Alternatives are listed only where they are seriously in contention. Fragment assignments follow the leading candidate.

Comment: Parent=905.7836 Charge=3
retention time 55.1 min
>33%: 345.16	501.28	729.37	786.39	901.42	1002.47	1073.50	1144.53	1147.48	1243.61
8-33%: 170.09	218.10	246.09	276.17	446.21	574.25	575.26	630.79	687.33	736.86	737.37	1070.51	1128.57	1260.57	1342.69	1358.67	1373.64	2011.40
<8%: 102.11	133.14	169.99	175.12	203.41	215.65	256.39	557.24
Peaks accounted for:
* 175.12 = y(1)
* 276.17 = y(2)
* 501.28 = y(4)
* 729.37 = y(6)
* 786.39 = y(7)
* 901.42 = y(8)
* 1002.47 = y(9)
* 1073.50 = y(10)
* 1144.53 = y(11)
* 1243.61 = y(12)
* 1342.69 = y(13)
* 246.09 = b(2)
* 345.16 = b(3)
* 446.21 = b(4)
* 1147.48 = b(12)
* 1260.57 = b(13)
* 557.24 = b(6)-NH3
* 218.10 = a(2)
Proposed sequence: NMVTGAAQMDGAILVVAATDGPMPQTR
Confidence: confident, 99%
Elemental formula: C113H191N33O38S3 | Calculated monoisotopic mass: 2714.3190 Da | Share of listed intensity explained: 73% | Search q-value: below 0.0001 | From protein: Elongation factor Tu (tuf, F0RA37) | Taxon: Cellulophaga lytica | Measured neutral mass: 2714.329 Da

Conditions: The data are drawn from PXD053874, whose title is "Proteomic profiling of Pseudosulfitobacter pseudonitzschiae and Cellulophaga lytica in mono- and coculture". Species listed for the study: Cellulophaga lytica and Pseudosulfitobacter pseudonitzschiae. Sample details: material: cells from agar colonies; medium: RMAR agar (1.2% agar). Proteolysis was carried out with trypsin. Recorded with HCD fragmentation (instrument: Orbitrap Exploris 480).